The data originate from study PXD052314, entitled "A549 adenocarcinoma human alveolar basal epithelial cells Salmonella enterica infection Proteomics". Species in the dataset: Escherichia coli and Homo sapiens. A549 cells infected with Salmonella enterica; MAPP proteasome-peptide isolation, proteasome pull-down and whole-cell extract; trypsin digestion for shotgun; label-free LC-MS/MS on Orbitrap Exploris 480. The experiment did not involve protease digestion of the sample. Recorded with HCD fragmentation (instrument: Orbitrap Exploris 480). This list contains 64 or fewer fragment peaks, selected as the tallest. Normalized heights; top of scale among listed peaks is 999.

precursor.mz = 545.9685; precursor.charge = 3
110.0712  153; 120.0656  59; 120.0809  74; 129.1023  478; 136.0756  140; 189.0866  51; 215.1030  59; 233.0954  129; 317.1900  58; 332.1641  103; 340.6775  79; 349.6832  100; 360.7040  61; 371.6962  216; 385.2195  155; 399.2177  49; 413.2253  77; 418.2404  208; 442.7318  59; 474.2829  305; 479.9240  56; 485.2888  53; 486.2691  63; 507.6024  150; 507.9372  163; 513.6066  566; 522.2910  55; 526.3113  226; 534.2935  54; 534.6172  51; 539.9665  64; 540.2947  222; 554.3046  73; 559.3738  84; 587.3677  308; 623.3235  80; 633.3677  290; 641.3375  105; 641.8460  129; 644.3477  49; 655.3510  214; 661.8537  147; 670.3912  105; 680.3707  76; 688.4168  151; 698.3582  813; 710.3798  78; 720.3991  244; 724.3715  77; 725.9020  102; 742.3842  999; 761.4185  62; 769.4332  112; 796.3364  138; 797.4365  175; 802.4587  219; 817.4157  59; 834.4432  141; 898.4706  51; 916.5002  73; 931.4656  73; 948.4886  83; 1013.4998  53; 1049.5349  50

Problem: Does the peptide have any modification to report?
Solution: No.

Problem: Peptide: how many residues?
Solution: The peptide has 15 residues.

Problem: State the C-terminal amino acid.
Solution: Alanine (A).

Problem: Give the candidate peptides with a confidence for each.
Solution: RLGFITNNSSKTRAA [confident]

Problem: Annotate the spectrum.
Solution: y3 at 317.1900, y4 at 418.2404, y6 at 633.3677, y7 at 720.3991, y7 2+ at 360.7040, y8 at 834.4432, y9 at 948.4886, y10 at 1049.5349, y12 2+ at 655.3510, b4 at 474.2829, b5 at 587.3677, b6 at 688.4168, b7 at 802.4587, b8 at 916.5002, y8-NH3 at 817.4157, y9-NH3 at 931.4656, a5 at 559.3738, prec-H2O 3+ at 539.9665, prec-NH3 3+ at 540.2947, imm(F) at 120.0809

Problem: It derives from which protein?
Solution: Glycerol-3-phosphate phosphatase (PGP, A6NDG6, Homo sapiens), residues 62 to 76.

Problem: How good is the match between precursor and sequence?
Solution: Since the calculated m/z is 545.9690, the error works out to -1.0 ppm.

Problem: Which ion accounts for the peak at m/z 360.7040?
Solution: m/z 360.7040 is due to y7 2+, that is, the last 7 residues (SSKTRAA), charge 2+.